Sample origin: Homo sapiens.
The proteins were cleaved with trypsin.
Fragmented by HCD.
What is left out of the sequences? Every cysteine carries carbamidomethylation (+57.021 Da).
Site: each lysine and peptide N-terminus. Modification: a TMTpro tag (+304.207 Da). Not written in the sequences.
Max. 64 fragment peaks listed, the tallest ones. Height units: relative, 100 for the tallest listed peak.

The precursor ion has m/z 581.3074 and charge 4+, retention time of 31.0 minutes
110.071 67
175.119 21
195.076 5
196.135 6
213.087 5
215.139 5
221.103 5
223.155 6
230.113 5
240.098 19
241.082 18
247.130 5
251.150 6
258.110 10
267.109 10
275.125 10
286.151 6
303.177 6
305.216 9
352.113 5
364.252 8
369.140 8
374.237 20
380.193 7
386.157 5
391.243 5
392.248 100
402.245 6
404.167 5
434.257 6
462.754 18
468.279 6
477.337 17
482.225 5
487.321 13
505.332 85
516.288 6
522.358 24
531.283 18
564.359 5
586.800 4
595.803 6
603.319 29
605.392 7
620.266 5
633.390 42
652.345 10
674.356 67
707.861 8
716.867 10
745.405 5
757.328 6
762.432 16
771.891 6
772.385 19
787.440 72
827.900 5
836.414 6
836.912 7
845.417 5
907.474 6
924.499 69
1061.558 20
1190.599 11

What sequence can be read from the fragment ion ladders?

Precursor record: m/z 581.3074 | charge 4+ | neutral mass 2321.200 Da.

y-ion series, C-terminus onward, starting at 19.018 (water plus a proton):
y1 175.119: +156.101 = R
y2 303.177: +128.058 = Q
y3 402.245: +99.068 = V
y4 516.288: +114.043 = N
y5 603.319: +87.031 = S
y6 674.356: +71.037 = A
y7 787.440: +113.084 = L/I
y8 924.499: +137.059 = H
y9 1061.558: +137.059 = H
y10 1190.599: +129.041 = E
Gap between the last y ion and the whole peptide (MH+): 1131.61 = an unread stretch

With a proton (1.007) as the starting point, the b ladder from the N-terminus reads:
b1 392.248: +391.241 = S with the terminal +304.21
b2 505.332: +113.084 = L/I
b3 633.390: +128.058 = Q
b4 762.432: +129.042 = E

b 762.432 plus y 1190.599 differs from the neutral mass plus two protons by 370.18 = an unread stretch

Combined: SLQE<370.18>EHHLASNVQR. These steps give only the mass of each gap. Mass does not tell L from I, so L stands for either.

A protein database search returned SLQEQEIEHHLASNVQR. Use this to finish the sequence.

370.18: QEI, 370.185 by calculation
The peptide's calculated mass is 2321.205 Da.

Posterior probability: 99%
What each peak is:
* 175.119 = y1
* 303.177 = y2
* 402.245 = y3
* 516.288 = y4
* 603.319 = y5
* 674.356 = y6
* 787.440 = y7
* 924.499 = y8
* 462.754 = y8^2+
* 1061.558 = y9
* 531.283 = y9^2+
* 1190.599 = y10
* 595.803 = y10^2+
* 652.345 = y11^2+
* 716.867 = y12^2+
* 845.417 = y14^2+
* 392.248 = b1
* 505.332 = b2
* 633.390 = b3
* 762.432 = b4
* 286.151 = y2-NH3
* 907.474 = y8-NH3
* 586.800 = y10-H2O^2+
* 707.861 = y12-H2O^2+
* 771.891 = y13-H2O^2+
* 772.385 = y13-NH3^2+
* 836.414 = y14-H2O^2+
* 836.912 = y14-NH3^2+
* 487.321 = b2-H2O
* 745.405 = b4-NH3
* 364.252 = a1
* 477.337 = a2
* 605.392 = a3
* 223.155 = HL-CO internal
* 230.113 = QE-CO internal
* 240.098 = QE-H2O internal
* 247.130 = HH-CO internal
* 251.150 = HL internal
* 258.110 = QE internal
* 267.109 = EH internal
* 275.125 = HH internal
* 380.193 = IEH internal
* 386.157 = EHH-H2O internal
* 404.167 = EHH internal
* 110.071 = immonium H
* 305.216 = whole tag